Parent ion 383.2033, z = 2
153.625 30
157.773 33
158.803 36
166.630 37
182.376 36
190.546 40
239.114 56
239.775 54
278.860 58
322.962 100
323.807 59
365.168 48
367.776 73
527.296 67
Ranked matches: unidentified

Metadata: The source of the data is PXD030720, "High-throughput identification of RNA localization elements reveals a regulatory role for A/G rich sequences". Organism of origin: Mus musculus. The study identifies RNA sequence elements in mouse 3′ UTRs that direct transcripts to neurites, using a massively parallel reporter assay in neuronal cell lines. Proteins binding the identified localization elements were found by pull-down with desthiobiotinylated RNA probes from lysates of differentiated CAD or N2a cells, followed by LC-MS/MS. Digestion: trypsin. These spectra were measured on Q Exactive HF. Fragment m/z values are singly charged equivalents where a charge could be assigned, and as recorded otherwise.